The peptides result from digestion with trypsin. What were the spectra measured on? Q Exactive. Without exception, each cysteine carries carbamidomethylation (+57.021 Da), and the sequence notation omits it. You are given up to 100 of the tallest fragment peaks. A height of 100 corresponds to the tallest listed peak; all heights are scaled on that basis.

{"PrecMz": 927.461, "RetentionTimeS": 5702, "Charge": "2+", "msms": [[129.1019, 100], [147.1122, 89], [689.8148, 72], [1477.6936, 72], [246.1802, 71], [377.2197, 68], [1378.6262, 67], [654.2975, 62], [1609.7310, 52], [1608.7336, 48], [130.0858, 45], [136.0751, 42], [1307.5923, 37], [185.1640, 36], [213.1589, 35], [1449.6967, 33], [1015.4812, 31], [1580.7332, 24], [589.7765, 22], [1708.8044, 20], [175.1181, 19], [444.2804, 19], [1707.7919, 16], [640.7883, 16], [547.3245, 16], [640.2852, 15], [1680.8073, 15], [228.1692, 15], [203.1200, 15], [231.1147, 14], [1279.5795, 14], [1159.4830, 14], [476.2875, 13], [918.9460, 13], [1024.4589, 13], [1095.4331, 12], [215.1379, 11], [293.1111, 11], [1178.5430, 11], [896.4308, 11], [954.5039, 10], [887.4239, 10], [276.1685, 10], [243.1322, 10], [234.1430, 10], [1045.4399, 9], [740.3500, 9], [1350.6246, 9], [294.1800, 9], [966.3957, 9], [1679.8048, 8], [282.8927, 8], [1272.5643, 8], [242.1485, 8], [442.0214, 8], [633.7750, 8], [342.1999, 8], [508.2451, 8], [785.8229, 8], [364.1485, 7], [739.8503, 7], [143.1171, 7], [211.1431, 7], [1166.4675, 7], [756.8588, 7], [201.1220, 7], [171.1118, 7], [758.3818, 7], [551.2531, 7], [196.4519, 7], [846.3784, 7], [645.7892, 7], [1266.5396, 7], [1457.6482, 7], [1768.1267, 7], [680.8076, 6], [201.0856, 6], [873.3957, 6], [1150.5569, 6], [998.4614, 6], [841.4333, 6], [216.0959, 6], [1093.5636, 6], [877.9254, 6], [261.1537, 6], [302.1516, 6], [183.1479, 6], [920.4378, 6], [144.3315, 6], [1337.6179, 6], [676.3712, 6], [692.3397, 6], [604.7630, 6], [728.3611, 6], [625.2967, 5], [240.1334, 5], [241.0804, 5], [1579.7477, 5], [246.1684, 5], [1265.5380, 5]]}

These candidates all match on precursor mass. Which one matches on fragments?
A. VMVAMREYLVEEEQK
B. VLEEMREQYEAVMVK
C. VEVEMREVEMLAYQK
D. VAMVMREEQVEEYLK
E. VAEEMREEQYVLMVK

Answer: B (VLEEMREQYEAVMVK). Ion types: b and y; matched: 6 for A, 24 for B, 4 for C, 5 for D and 9 for E.

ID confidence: 99%
Annotation: 129.1019 (y1-H2O+), 130.0858 (y1-NH3+), 136.0751 (imm. Y), 143.1171 (internal-AV-CO), 147.1122 (y1+), 171.1118 (internal-AV), 185.1640 (a2+), 201.0856 (internal-EA), 203.1200 (internal-VM-CO), 213.1589 (b2+), 215.1379 (internal-LE-CO), 228.1692 (y2-H2O+), 231.1147 (internal-VM), 243.1322 (internal-LE), 246.1802 (y2+), 293.1111 (internal-YE), 302.1516 (internal-AVM), 342.1999 (b3+), 364.1485 (internal-YEA), 377.2197 (y3+), 476.2875 (y4+), 508.2451 (b8++), 547.3245 (y5+), 589.7765 (b9++), 645.7892 (b10-NH3++), 654.2975 (b10++), 676.3712 (y6+), 680.8076 (b11-H2O++), 689.8148 (b11++), 692.3397 (y11++), 756.8588 (y12++), 758.3818 (b6+), 877.9254 (y14++), 887.4239 (b7+), 918.9460 (p-NH3++), 998.4614 (b8-NH3+), 1015.4812 (b8+), 1150.5569 (a9+), 1178.5430 (b9+), 1307.5923 (b10+), 1350.6246 (a11+), 1378.6262 (b11+), 1449.6967 (a12+), 1477.6936 (b12+), 1580.7332 (a13+), 1608.7336 (b13+), 1609.7310 (b13+ isotope), 1679.8048 (a14+), 1680.8073 (a14+ isotope), 1707.7919 (b14+), 1708.8044 (b14+ isotope)